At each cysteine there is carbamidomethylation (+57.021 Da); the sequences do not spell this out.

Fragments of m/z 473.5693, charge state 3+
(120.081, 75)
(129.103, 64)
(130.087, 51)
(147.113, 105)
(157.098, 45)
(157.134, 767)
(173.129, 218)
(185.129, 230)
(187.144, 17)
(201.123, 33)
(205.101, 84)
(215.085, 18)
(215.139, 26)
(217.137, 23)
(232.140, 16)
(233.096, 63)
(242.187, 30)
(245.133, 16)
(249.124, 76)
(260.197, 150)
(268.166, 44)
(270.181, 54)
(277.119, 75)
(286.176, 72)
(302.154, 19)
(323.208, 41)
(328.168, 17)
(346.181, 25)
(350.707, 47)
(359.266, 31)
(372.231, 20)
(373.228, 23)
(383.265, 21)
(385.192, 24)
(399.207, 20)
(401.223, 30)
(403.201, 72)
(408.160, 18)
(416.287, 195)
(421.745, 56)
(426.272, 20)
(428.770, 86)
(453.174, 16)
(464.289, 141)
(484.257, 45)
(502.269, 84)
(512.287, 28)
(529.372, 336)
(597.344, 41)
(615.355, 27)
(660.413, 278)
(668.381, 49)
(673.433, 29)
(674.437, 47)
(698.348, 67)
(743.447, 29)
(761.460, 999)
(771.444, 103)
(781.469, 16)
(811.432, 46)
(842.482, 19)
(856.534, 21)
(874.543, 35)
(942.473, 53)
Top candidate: SIFEMLGEHEVK
Estimated probability: 90%
Calculated monoisotopic mass: 1417.6912 Da; Precursor mass error: -3.6 ppm; Share of listed intensity explained: 13%; Bond coverage: 6 of 11; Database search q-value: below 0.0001; Order taken from the database: S1-I2, F3-E4, G7-E8, H9-V11
Annotated peaks:
(120.081, 75) [F immonium]
(129.103, 64) [y1-H2O]
(130.087, 51) [y1-NH3]
(147.113, 105) [y1]
(157.098, 45) [unassigned]
(157.134, 767) [unassigned]
(173.129, 218) [a2]
(185.129, 230) [unassigned]
(187.144, 17) [unassigned]
(201.123, 33) [b2]
(205.101, 84) [unassigned]
(215.085, 18) [unassigned]
(215.139, 26) [unassigned]
(217.137, 23) [unassigned]
(232.140, 16) [unassigned]
(233.096, 63) [unassigned]
(242.187, 30) [unassigned]
(245.133, 16) [unassigned]
(249.124, 76) [unassigned]
(260.197, 150) [unassigned]
(268.166, 44) [unassigned]
(270.181, 54) [unassigned]
(277.119, 75) [unassigned]
(286.176, 72) [unassigned]
(302.154, 19) [unassigned]
(323.208, 41) [unassigned]
(328.168, 17) [unassigned]
(346.181, 25) [unassigned]
(350.707, 47) [unassigned]
(359.266, 31) [unassigned]
(372.231, 20) [unassigned]
(373.228, 23) [unassigned]
(383.265, 21) [unassigned]
(385.192, 24) [unassigned]
(399.207, 20) [unassigned]
(401.223, 30) [unassigned]
(403.201, 72) [unassigned]
(408.160, 18) [unassigned]
(416.287, 195) [unassigned]
(421.745, 56) [unassigned]
(426.272, 20) [unassigned]
(428.770, 86) [unassigned]
(453.174, 16) [unassigned]
(464.289, 141) [unassigned]
(484.257, 45) [unassigned]
(502.269, 84) [unassigned]
(512.287, 28) [y4]
(529.372, 336) [unassigned]
(597.344, 41) [unassigned]
(615.355, 27) [unassigned]
(660.413, 278) [unassigned]
(668.381, 49) [unassigned]
(673.433, 29) [unassigned]
(674.437, 47) [unassigned]
(698.348, 67) [y6]
(743.447, 29) [unassigned]
(761.460, 999) [unassigned]
(771.444, 103) [unassigned]
(781.469, 16) [unassigned]
(811.432, 46) [y7]
(842.482, 19) [unassigned]
(856.534, 21) [unassigned]
(874.543, 35) [unassigned]
(942.473, 53) [y8]
Probable second peptide in the scan: ALTMLGVLK, 2+, precursor 473.29. Ions: b2 185.129, y2 260.197, b3 286.176, y3 359.266, y4 416.287, y5 529.372, y6 660.413, y7 761.460, y8 874.543

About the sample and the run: Biological source: Moorella thermoacetica ATCC 39073. Recorded for this sample: strain: ATCC 39073. For digestion, trypsin was used. Instrument = Orbitrap Fusion Lumos; fragmentation = HCD.